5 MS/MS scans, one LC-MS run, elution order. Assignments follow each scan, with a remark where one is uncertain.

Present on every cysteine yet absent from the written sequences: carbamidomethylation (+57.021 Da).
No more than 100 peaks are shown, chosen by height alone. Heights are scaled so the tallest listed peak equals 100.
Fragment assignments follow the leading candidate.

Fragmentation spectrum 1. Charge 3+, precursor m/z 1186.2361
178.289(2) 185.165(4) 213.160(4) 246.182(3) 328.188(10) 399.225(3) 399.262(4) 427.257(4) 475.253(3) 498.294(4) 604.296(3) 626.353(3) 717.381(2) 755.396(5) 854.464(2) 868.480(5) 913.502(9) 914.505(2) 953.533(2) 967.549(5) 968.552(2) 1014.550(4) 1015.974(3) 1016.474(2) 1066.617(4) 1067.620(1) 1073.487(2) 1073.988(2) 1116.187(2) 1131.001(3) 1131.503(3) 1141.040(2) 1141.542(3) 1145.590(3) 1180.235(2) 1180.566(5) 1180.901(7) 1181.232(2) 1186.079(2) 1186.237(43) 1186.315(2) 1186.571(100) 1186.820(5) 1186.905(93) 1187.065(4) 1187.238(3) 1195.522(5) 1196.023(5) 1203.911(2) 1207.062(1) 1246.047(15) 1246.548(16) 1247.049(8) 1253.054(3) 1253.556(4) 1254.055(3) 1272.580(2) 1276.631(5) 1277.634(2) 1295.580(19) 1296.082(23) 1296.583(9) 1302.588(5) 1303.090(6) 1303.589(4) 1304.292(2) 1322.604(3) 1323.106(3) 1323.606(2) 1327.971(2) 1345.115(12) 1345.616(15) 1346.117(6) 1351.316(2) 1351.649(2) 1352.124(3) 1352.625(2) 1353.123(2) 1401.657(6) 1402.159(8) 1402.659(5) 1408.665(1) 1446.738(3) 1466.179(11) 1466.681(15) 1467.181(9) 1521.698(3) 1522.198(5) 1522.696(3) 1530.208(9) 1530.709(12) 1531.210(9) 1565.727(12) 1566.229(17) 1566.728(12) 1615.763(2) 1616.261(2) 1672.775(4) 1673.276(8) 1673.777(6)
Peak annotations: nothing assigned
Top candidate: unknown

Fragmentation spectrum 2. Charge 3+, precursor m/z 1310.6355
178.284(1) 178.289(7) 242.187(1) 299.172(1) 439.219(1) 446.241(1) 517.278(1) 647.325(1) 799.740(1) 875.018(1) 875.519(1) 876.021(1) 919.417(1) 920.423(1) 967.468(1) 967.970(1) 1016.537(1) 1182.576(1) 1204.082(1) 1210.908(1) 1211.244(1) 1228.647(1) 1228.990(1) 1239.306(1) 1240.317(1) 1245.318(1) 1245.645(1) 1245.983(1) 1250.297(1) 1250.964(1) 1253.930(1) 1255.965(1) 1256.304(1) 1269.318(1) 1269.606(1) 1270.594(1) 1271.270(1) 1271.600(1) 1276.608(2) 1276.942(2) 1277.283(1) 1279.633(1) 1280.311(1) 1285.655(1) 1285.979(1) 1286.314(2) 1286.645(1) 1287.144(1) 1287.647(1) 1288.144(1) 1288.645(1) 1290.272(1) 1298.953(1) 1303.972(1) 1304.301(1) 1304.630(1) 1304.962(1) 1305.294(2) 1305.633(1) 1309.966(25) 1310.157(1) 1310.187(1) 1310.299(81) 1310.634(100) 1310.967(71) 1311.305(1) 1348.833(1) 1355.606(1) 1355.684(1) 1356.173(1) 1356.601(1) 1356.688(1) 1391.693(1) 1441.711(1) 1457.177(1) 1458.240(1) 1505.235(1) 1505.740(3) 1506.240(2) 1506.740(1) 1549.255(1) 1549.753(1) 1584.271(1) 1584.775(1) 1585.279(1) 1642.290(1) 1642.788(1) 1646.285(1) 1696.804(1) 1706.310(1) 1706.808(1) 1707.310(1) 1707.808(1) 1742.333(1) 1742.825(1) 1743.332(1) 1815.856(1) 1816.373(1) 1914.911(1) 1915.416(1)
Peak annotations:
- 439.219: y3
- 1016.537: y8
- 1182.576: y19²⁺
- 1391.693: y23²⁺
- 1505.740: y25²⁺
- 1549.255: y26²⁺
- 1584.775: y27²⁺
- 1642.290: y28²⁺
- 1742.333: y30²⁺
- 1815.856: y31²⁺
- 1210.908: y31³⁺
- 299.172: b3
- 446.241: b4
- 517.278: b5
- 919.417: b9
- 1355.606: b13
- 967.468: b18²⁺
- 1457.177: b26²⁺
- 1310.299: parent³⁺
- 920.423: b9+i
- 967.970: b18²⁺+i
- 1211.244: y31³⁺+i
- 1310.634: parent³⁺+i
- 1310.967: parent³⁺+2i
- 1311.305: parent³⁺+3i
- 1356.601: b13+i
- 1506.240: y25²⁺+i
- 1506.740: y25²⁺+2i
- 1549.753: y26²⁺+i
- 1585.279: y27²⁺+i
- 1642.788: y28²⁺+i
- 1742.825: y30²⁺+i
- 1743.332: y30²⁺+2i
- 1816.373: y31²⁺+i
Top candidate: GLQFAEDASPMAHPIRPDMVIEMN[Deamidated]NFYTLTVYEK with an M+1 precursor (0.45); or GLQFAEDASPMAHPIRPDMVIEMNN[Deamidated]FYTLTVYEK with an M+1 precursor (0.40)
Protein's organism: Escherichia coli

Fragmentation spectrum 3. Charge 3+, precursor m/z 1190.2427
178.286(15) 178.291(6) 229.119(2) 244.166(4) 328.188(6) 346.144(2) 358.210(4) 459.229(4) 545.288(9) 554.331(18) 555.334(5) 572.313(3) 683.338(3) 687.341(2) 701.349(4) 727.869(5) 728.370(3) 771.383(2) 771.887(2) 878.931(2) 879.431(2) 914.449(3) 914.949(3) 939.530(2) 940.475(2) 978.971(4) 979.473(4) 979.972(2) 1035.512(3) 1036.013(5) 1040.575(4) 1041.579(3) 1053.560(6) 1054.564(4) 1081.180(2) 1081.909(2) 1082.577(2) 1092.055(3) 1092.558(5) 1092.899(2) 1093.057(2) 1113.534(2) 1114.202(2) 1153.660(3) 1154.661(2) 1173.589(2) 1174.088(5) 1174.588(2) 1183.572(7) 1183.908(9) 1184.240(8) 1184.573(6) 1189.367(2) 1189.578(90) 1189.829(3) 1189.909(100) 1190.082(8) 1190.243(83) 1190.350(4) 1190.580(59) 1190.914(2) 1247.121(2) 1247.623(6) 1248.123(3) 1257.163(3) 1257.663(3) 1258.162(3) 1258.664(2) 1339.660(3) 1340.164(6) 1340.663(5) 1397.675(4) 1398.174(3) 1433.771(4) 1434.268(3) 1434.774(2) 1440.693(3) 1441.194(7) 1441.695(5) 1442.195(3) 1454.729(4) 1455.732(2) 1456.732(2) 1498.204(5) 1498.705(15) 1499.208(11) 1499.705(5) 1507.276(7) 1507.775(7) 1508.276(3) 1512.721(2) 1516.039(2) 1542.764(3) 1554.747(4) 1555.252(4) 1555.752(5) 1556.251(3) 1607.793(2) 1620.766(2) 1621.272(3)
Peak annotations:
- 545.288: y5
- 1454.729: y14
- 727.869: y14²⁺
- 771.383: y15²⁺
- 878.931: y17²⁺
- 914.449: y18²⁺
- 978.971: y19²⁺
- 1035.512: y20²⁺
- 1092.055: y21²⁺
- 1173.589: y22²⁺
- 1247.121: y23²⁺
- 1339.660: y25²⁺
- 1440.693: y27²⁺
- 1498.204: y28²⁺
- 1554.747: y29²⁺
- 1113.534: y31³⁺
- 229.119: b2
- 328.188: b3
- 459.229: b4
- 572.313: b5
- 687.341: b6
- 1183.572: parent-H2O³⁺
- 1189.578: parent³⁺
- 346.144: int DVM
- 728.370: y14²⁺+i
- 771.887: y15²⁺+i
- 879.431: y17²⁺+i
- 914.949: y18²⁺+i
- 979.473: y19²⁺+i
- 979.972: y19²⁺+2i
- 1036.013: y20²⁺+i
- 1092.558: y21²⁺+i
- 1093.057: y21²⁺+2i
- 1174.088: y22²⁺+i
- 1174.588: y22²⁺+2i
- 1183.908: parent-H2O³⁺+i
- 1184.240: parent-H2O³⁺+2i
- 1184.573: parent-H2O³⁺+3i
- 1189.909: parent³⁺+i
- 1190.243: parent³⁺+2i
- 1190.580: parent³⁺+3i
- 1247.623: y23²⁺+i
- 1248.123: y23²⁺+2i
- 1340.164: y25²⁺+i
- 1340.663: y25²⁺+2i
- 1441.194: y27²⁺+i
- 1441.695: y27²⁺+2i
- 1442.195: y27²⁺+3i
- 1455.732: y14+i
- 1456.732: y14+2i
- 1498.705: y28²⁺+i
- 1499.208: y28²⁺+2i
- 1499.705: y28²⁺+3i
- 1555.252: y29²⁺+i
- 1555.752: y29²⁺+2i
- 1556.251: y29²⁺+3i
Top candidate: IDVMLDSDGQFYLLEANTSPGMTSHSLVPMAAR with an M+2 precursor (0.99)
Mods: none
Protein's organism: Escherichia coli

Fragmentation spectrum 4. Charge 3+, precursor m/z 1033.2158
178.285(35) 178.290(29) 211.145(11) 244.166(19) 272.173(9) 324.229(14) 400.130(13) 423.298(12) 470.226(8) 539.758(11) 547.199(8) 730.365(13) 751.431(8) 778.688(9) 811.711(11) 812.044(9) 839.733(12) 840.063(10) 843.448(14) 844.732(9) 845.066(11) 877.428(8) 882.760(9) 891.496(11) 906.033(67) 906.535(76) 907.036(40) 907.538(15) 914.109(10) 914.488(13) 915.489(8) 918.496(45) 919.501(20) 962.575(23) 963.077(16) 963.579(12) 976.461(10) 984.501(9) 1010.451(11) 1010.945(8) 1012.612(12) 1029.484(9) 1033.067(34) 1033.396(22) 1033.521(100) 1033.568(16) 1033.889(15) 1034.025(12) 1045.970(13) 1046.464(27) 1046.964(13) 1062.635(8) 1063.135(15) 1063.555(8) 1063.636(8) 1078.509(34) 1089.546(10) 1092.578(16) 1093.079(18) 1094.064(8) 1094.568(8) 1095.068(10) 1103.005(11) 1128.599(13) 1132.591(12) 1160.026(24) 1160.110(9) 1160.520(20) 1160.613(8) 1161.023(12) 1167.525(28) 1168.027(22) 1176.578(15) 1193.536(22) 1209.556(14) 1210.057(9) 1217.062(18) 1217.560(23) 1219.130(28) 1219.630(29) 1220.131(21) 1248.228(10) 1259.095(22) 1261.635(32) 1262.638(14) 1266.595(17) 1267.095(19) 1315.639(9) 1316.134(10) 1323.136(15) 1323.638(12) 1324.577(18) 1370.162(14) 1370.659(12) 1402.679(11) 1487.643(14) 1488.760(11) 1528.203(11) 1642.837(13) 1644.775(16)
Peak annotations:
- 918.496: y8
- 1132.591: y10
- 1261.635: y11
- 1488.760: y13
- 1092.578: y20²⁺
- 730.365: b7
- 843.448: b8
- 914.488: b9
- 470.226: b5-H2O
- 915.489: b9+i
- 919.501: y8+i
- 1093.079: y20²⁺+i
- 1262.638: y11+i
Top candidate: DTGTIEIIAPLSGEIVNIEDVPDVVFAE[Methyl]K (0.35)

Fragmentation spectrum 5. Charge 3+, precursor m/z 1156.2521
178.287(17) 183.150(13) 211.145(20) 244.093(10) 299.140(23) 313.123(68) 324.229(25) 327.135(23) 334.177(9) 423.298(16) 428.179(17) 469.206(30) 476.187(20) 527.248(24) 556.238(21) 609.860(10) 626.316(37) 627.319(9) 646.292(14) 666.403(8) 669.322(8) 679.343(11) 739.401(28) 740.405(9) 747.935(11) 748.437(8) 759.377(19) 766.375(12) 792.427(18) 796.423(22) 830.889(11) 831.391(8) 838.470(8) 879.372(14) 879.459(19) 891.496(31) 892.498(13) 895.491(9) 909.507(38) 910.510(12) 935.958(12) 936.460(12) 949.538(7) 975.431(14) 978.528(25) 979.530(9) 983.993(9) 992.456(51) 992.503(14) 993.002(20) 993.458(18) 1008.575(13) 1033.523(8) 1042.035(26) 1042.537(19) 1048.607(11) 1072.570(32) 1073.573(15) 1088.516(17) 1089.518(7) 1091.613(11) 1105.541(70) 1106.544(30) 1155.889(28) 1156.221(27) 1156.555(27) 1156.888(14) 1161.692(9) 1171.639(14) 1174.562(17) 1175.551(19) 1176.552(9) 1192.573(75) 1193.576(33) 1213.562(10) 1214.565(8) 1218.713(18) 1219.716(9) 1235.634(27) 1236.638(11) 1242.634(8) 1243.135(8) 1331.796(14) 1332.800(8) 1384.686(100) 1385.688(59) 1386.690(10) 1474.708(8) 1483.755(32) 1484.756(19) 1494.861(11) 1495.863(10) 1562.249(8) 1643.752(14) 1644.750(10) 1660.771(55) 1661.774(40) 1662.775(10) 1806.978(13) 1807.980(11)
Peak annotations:
- 313.123: y2
- 476.187: y3
- 646.292: y5
- 759.377: y6
- 1384.686: y12
- 1483.755: y13
- 1806.978: y16
- 879.372: b8
- 992.456: b9
- 1105.541: b10
- 1192.573: b11
- 1474.708: b14
- 1660.771: b16
- 975.431: b9-NH3
- 1088.516: b10-NH3
- 1174.562: b11-H2O
- 1175.551: b11-NH3
- 1643.752: b16-NH3
- 183.150: int PI-CO
- 211.145: int PI
- 244.093: int QD
- 299.140: int YY-CO
- 324.229: int PII
- 327.135: int YY
- 334.177: int GLY
- 423.298: int PIIV
- 428.179: int PSQD
- 469.206: int PANGE
- 527.248: int PSQDV
- 626.316: int PSQDVV
- 627.319: int PSQDVV+i
- 993.458: b9+i
- 1089.518: b10-NH3+i
- 1106.544: b10+i
- 1176.552: b11-NH3+i
- 1193.576: b11+i
- 1385.688: y12+i
- 1386.690: y12+2i
- 1484.756: y13+i
- 1644.750: b16-NH3+i
- 1661.774: b16+i
- 1662.775: b16+2i
- 1807.980: y16+i
Top candidate: ALM[Oxidation]MSTNNILSPANGEPIIVPSQDVVLGLYYM (0.90); or ALMM[Oxidation]STNNILSPANGEPIIVPSQDVVLGLYYM (0.10)
Same sequence; the site is what is uncertain.
Mods: oxidation on M3
Protein's organism: Escherichia coli

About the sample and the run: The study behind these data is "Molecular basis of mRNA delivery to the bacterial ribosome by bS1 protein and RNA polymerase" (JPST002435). The sample material stems from Escherichia coli. Experimental condition: fraction: peptide SEC fraction 5. The peptides come from proteins digested with trypsin. The mass spectrometer used was Orbitrap Fusion Lumos, with HCD as the fragmentation method.